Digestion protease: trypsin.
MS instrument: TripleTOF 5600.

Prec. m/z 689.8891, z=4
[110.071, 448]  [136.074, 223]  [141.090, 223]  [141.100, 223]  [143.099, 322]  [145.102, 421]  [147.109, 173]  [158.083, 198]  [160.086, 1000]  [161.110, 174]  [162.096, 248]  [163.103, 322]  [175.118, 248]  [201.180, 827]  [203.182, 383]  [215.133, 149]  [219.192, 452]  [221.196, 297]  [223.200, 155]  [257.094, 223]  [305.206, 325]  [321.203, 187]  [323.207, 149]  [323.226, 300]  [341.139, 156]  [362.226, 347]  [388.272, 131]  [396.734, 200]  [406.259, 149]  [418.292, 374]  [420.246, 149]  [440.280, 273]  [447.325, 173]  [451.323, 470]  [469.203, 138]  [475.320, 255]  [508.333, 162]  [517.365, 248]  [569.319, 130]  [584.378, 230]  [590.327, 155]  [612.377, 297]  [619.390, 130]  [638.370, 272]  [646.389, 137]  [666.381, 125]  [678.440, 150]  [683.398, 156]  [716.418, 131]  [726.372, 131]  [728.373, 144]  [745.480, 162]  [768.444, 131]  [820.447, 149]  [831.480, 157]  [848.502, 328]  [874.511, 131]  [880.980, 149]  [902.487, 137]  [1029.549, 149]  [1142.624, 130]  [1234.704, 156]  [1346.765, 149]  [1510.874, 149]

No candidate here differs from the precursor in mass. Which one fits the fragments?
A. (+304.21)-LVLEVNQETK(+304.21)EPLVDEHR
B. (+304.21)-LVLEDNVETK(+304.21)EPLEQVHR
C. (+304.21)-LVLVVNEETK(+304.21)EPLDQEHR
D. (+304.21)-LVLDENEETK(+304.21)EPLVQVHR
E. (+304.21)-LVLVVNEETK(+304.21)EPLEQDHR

(+304.21)-LVLDENEETK(+304.21)EPLVQVHR, labeled D. b and y ion matches: 3 for A, 5 for B, 3 for C, 9 for D and 3 for E.

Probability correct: 0.99
Peak assignments:
mz,ion
175.118,y1
638.370,y5
848.502,y7
1510.874,y10
590.327,y12^3
418.292,b1
517.365,b2
745.480,b4
874.511,b5
831.480,y7-17
110.071,imm H